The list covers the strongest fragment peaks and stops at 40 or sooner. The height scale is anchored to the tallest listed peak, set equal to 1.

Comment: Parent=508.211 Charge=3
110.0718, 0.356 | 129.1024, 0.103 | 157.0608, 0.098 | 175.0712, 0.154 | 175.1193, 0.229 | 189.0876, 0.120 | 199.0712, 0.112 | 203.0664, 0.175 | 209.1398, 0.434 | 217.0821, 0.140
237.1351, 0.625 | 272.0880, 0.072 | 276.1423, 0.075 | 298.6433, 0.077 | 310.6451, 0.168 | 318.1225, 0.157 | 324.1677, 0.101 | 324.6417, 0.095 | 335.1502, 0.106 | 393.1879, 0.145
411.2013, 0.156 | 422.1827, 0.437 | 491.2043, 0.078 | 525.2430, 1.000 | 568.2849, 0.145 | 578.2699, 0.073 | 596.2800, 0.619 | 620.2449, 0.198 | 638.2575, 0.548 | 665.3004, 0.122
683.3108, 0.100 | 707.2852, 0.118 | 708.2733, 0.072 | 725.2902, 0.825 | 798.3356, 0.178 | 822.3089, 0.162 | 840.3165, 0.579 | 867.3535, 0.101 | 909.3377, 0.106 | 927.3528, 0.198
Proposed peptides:
#1 HVSSNASDSESSC[Carbamidomethyl]R, very high
Explained intensity: 94%
Backbone bonds with an ion: 11 of 13
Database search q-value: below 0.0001
Organism: Mus musculus
Measured neutral mass: 1521.611 Da
Annotated peaks:
110.0718, 0.356 = immonium H | 129.1024, 0.103 = ? | 157.0608, 0.098 = int SS-H2O | 175.0712, 0.154 = int SS | 175.1193, 0.229 = y1 | 189.0876, 0.120 = int SE-CO | 199.0712, 0.112 = int SE-H2O | 203.0664, 0.175 = int SD | 209.1398, 0.434 = a2 | 217.0821, 0.140 = int SE
237.1351, 0.625 = b2 | 272.0880, 0.072 = ? | 276.1423, 0.075 = ? | 298.6433, 0.077 = b6++ | 310.6451, 0.168 = ? | 318.1225, 0.157 = y2-NH3 | 324.1677, 0.101 = b3 | 324.6417, 0.095 = ? | 335.1502, 0.106 = y2 | 393.1879, 0.145 = b4-H2O
411.2013, 0.156 = b4 | 422.1827, 0.437 = y3 | 491.2043, 0.078 = y4-H2O | 525.2430, 1.000 = b5 | 568.2849, 0.145 = a6 | 578.2699, 0.073 = b6-H2O | 596.2800, 0.619 = b6 | 620.2449, 0.198 = y5-H2O | 638.2575, 0.548 = y5 | 665.3004, 0.122 = b7-H2O
683.3108, 0.100 = b7 | 707.2852, 0.118 = y6-H2O | 708.2733, 0.072 = ? | 725.2902, 0.825 = y6 | 798.3356, 0.178 = b8 | 822.3089, 0.162 = y7-H2O | 840.3165, 0.579 = y7 | 867.3535, 0.101 = b9-H2O | 909.3377, 0.106 = y8-H2O | 927.3528, 0.198 = y8

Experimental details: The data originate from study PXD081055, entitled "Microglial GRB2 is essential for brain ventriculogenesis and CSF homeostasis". The origin of the sample is Mus musculus. Proteolysis was carried out with trypsin. For these measurements the instrument was Q Exactive Plus and fragmentation was done by HCD.